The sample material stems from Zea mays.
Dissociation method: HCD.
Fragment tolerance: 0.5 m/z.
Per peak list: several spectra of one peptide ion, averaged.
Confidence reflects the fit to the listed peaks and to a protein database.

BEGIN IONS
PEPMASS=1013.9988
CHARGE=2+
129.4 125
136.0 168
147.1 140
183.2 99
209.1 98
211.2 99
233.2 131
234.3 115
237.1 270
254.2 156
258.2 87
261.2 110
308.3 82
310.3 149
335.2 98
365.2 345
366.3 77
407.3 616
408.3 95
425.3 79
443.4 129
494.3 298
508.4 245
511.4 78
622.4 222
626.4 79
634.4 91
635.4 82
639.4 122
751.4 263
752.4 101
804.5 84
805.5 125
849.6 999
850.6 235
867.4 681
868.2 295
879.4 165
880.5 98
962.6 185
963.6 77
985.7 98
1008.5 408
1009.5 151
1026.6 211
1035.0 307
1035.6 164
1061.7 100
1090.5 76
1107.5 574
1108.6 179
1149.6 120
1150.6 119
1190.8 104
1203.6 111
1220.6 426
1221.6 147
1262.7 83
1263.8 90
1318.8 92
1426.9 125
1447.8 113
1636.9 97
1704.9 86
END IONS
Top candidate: GHQEQEQEVIPLMTPYK
Conf.: firm, 99%
Alternative assignments: nothing close
Residues whose order the peaks leave open: H2-Q3, E4-Q5, P11-L12
Peak identities: y1 at 147.1; y2 at 310.3; y3 at 407.3; y3 iso1 at 408.3; y4 at 508.4; y5-NH3 at 622.4; y5 at 639.4; y7 at 849.6; y7 iso1 at 850.6; y8 at 962.6; y8 iso1 at 963.6; y16++ at 985.7; y9 at 1061.7; y10 at 1190.8; y11 at 1318.8; y12 at 1447.8; y14 at 1704.9